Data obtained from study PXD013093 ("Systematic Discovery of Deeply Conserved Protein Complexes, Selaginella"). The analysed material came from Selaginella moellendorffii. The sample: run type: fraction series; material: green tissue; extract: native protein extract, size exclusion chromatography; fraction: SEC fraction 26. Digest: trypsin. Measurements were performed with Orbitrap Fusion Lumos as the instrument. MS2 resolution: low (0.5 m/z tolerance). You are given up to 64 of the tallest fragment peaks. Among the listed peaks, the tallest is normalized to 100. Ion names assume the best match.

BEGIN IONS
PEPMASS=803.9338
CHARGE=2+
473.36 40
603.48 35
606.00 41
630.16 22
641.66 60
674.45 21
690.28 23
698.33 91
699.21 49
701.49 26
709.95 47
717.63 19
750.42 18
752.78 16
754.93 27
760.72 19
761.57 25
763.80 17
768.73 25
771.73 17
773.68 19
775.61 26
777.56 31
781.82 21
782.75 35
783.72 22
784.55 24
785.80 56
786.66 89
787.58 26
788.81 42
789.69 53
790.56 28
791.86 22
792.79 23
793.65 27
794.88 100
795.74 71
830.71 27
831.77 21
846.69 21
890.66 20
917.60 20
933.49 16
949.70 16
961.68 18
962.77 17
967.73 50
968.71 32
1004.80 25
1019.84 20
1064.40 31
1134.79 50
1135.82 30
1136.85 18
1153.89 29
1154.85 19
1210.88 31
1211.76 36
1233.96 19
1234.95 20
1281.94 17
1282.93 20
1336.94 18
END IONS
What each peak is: y4 at 473.36; y6 +LD at 701.49; y7 +E at 830.71; y8 +H at 967.73; y10 +GE at 1153.89; y11 +G at 1210.88; y11^2 at 606.00; y12 +A at 1281.94; y12^2 at 641.66; y13^2 +L at 698.33; b8 at 777.56; b10 +EL at 1019.84; b11 +D at 1134.79; b12 +V at 1233.96; y8-18 at 949.70; p-18^2 at 794.88; y8 iso1 at 968.71; b11 iso1 at 1135.82; y10 iso1 at 1154.85
Ranking: {"VLLAGGEHELDVAQR": "99%"}
Modifications: none
Theoretical neutral mass: 1605.8475 Da
Precursor mass error: +3.5 ppm
Explained intensity: 37%
Bond coverage: 10 of 14
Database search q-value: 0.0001
Residues whose order the peaks leave open: V1-L2, G6-E7, A13-R15